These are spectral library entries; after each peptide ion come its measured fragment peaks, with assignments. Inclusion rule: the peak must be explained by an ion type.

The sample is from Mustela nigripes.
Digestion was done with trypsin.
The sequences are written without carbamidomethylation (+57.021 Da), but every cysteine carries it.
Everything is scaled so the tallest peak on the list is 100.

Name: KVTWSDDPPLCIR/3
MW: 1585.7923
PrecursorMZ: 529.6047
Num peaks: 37
175.119 7 y1
183.114 3 internal VT-H2O
185.056 2 internal SD-H2O
200.177 2 a2
201.124 22 internal VT
203.067 3 internal SD
210.162 1 b2-H2O
211.145 2 b2-NH3
228.170 2 b2
246.128 3 internal LC-CO
260.139 6 internal TW-CO
271.175 1 y2-NH3
274.124 3 internal LC
288.135 9 internal TW
288.204 2 y2
311.208 1 b3-H2O
318.093 3 internal SDD
329.219 5 b3
329.689 13 y5(2+)
371.175 5 internal PLC
378.215 27 y6(2+)
448.237 13 y3
487.301 2 a4
490.196 2 internal TWSD
504.175 5 internal WSDD
515.301 4 b4
561.318 22 y4
584.318 2 b5-H2O
602.333 2 b5
641.350 5 y5-NH3
658.370 100 y5
699.350 2 b6-H2O
717.354 8 b6
738.398 2 y6-NH3
755.424 24 y6
814.374 5 b7-H2O
832.381 32 b7
Estimated confidence: 99%